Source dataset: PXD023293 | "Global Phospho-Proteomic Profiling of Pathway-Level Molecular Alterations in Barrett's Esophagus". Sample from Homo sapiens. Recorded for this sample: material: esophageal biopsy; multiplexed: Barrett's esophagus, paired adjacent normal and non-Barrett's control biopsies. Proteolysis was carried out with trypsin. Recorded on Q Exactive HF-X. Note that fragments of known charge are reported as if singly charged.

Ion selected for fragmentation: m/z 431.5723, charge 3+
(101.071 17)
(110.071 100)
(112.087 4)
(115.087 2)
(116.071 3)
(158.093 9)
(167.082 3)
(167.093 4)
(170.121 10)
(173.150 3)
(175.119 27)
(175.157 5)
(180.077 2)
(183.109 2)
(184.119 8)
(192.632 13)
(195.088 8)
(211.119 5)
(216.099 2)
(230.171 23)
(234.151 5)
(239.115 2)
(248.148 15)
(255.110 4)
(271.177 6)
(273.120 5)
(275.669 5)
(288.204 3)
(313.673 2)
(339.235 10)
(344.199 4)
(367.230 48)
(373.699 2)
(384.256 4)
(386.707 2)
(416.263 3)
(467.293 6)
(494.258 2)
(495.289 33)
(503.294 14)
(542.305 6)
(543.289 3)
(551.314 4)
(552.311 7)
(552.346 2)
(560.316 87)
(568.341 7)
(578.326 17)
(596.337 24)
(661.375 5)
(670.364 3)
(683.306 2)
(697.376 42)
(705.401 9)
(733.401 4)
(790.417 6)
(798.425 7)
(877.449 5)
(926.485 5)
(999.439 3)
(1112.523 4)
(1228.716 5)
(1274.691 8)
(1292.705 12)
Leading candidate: [+229.1629]-HQTHGSQLR
Confidence in the match: confident, 99%
Other contenders: n/a
Precursor error: +0.2 ppm | Matched intensity: 84% | Protein: Basement membrane-specific heparan sulfate proteoglycan core protein (HSPG2, P98160) | Location: 2969-2977 | Measured neutral mass: 1291.695 Da
Peak identities:
(101.071 17) imm(Q)
(110.071 100) imm(H)
(112.087 4) imm(R-17)
(115.087 2) n/a
(116.071 3) n/a
(158.093 9) y1-17
(167.082 3) n/a
(167.093 4) internal-HG-28
(170.121 10) n/a
(173.150 3) n/a
(175.119 27) y1
(175.157 5) n/a
(180.077 2) n/a
(183.109 2) n/a
(184.119 8) b1(2+)
(192.632 13) n/a
(195.088 8) internal-HG
(211.119 5) internal-TH-28
(216.099 2) internal-SQ
(230.171 23) tag ion
(234.151 5) n/a
(239.115 2) internal-TH
(248.148 15) b2(2+)
(255.110 4) internal-GSQ-18
(271.177 6) y2-17
(273.120 5) internal-GSQ
(275.669 5) n/a
(288.204 3) y2
(313.673 2) n/a
(339.235 10) a1
(344.199 4) n/a
(367.230 48) b1
(373.699 2) n/a
(384.256 4) n/a
(386.707 2) b5-18(2+)
(416.263 3) y3
(467.293 6) a2
(494.258 2) b7-18(2+)
(495.289 33) b2
(503.294 14) y4
(542.305 6) y5-18
(543.289 3) y5-17
(551.314 4) n/a
(552.311 7) n/a
(552.346 2) n/a
(560.316 87) y5
(568.341 7) a3
(578.326 17) b3-18
(596.337 24) b3
(661.375 5) n/a
(670.364 3) n/a
(683.306 2) n/a
(697.376 42) y6
(705.401 9) a4
(733.401 4) b4
(790.417 6) b5
(798.425 7) y7
(877.449 5) b6
(926.485 5) y8
(999.439 3) n/a
(1112.523 4) n/a
(1228.716 5) n/a
(1274.691 8) n/a
(1292.705 12) p